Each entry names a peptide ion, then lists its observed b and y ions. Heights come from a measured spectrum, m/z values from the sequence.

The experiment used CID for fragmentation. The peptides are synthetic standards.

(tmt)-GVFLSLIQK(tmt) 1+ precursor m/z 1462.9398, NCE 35
(504.334 0.200)(y(2))  (533.328 0.240)(b(3))  (617.418 0.220)(y(3))  (646.413 0.330)(b(4))  (730.502 0.150)(y(4))
(733.445 0.560)(b(5))  (817.534 0.290)(y(5))  (846.529 0.810)(b(6))  (930.619 0.170)(y(6))  (959.613 1.000)(b(7))
(1077.687 0.310)(y(7))  (1087.671 0.730)(b(8))  (1176.755 0.100)(y(8))

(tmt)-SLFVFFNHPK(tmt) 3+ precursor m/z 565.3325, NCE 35
(237.168 0.030)(y(2)^2)  (305.697 0.050)(y(3)^2)  (362.719 0.030)(y(4)^2)  (376.276 0.080)(y(1))  (430.286 0.020)(b(2))
(436.253 0.040)(y(5)^2)  (473.328 1.000)(y(2))  (509.787 0.030)(y(6)^2)  (559.321 0.810)(y(7)^2)  (577.355 0.030)(b(3))
(610.387 0.060)(y(3))  (611.335 0.360)(b(8)^2)  (659.861 0.010)(b(9)^2)  (676.423 0.120)(b(4))  (724.430 0.040)(y(4))
(823.492 0.150)(b(5))  (871.499 0.010)(y(5))  (970.560 0.090)(b(6))  (1084.603 0.240)(b(7))

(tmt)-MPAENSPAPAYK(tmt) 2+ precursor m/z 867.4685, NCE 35
(361.211 0.420)(b(1))  (376.276 0.200)(y(1))  (458.263 0.020)(b(2))  (481.779 0.030)(y(7)^2)  (529.301 0.080)(b(3))
(539.339 0.230)(y(2))  (610.376 0.050)(y(3))  (638.840 0.010)(y(10)^2)  (658.343 0.250)(b(4))  (687.367 0.380)(y(11)^2)
(707.429 1.000)(y(4))  (772.386 0.230)(b(5))  (778.466 0.090)(y(5))  (859.418 0.200)(b(6))  (875.519 0.560)(y(6))
(956.471 0.020)(b(7))  (962.551 0.240)(y(7))  (1027.508 0.340)(b(8))  (1076.594 0.270)(y(8))  (1195.598 0.100)(b(10))
(1205.636 0.080)(y(9))  (1276.673 0.020)(y(10))  (1358.661 0.110)(b(11))  (1373.726 0.790)(y(11))

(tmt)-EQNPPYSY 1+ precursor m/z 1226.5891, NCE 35
(359.213 0.080)(b(1))  (487.271 0.290)(b(2))  (529.229 0.030)(y(4))  (601.314 1.000)(b(3))  (626.282 0.540)(y(5))
(698.367 0.220)(b(4))  (740.325 0.020)(y(6))  (795.420 0.030)(b(5))  (868.384 0.010)(y(7))  (958.483 0.190)(b(6))
(1045.515 0.180)(b(7))

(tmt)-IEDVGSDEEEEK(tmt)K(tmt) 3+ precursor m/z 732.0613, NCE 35
(343.254 0.060)(b(1))  (367.270 0.180)(y(2)^2)  (376.276 0.270)(y(1))  (431.792 0.200)(y(3)^2)  (472.297 0.100)(b(2))
(496.313 0.250)(y(4)^2)  (560.834 0.240)(y(5)^2)  (587.324 0.820)(b(3))  (625.356 0.970)(y(6)^2)  (682.869 0.120)(y(7)^2)
(686.392 0.150)(b(4))  (733.534 0.020)(y(2))  (743.414 0.070)(b(5))  (754.896 0.490)(y(9)^2)  (804.430 1.000)(y(10)^2)
(830.446 0.090)(b(6))  (861.944 0.240)(y(11)^2)  (862.576 0.260)(y(3))  (909.954 0.150)(b(12)^2)  (926.465 0.470)(y(12)^2)
(945.473 0.520)(b(7))  (991.619 0.050)(y(4))  (1074.515 0.110)(b(8))  (1120.661 0.020)(y(5))  (1203.558 0.080)(b(9))
(1249.704 0.010)(y(6))  (1332.600 0.060)(b(10))  (1451.763 0.050)(y(8))  (1461.643 0.050)(b(11))  (1508.784 0.020)(y(9))
(1607.853 0.010)(y(10))

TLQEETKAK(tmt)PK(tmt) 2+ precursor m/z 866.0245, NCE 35
(343.198 0.260)(b(3))  (376.276 1.000)(y(1))  (472.240 0.060)(b(4))  (473.328 0.140)(y(2))  (515.363 0.060)(y(5)^2)
(565.887 0.040)(y(6)^2)  (601.283 0.110)(b(5))  (629.864 0.150)(b(9)^2)  (630.408 0.230)(y(7)^2)  (678.390 0.270)(b(10)^2)
(694.929 0.520)(y(8)^2)  (702.330 0.250)(b(6))  (758.959 0.120)(y(9)^2)  (830.425 0.090)(b(7))  (901.463 0.050)(b(8))
(1029.719 0.160)(y(5))  (1130.766 0.210)(y(6))  (1258.720 0.090)(b(9))  (1259.809 0.110)(y(7))  (1355.773 0.410)(b(10))
(1388.851 0.110)(y(8))

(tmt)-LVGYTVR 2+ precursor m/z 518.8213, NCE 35
(175.119 0.470)(y(1))  (274.187 0.070)(y(2))  (343.254 0.520)(b(1))  (375.235 0.050)(y(3))  (442.323 0.370)(b(2))
(499.344 0.260)(b(3))  (538.298 0.050)(y(4))  (595.320 0.480)(y(5))  (662.407 0.500)(b(4))  (694.388 0.900)(y(6))
(763.455 1.000)(b(5))  (862.524 0.470)(b(6))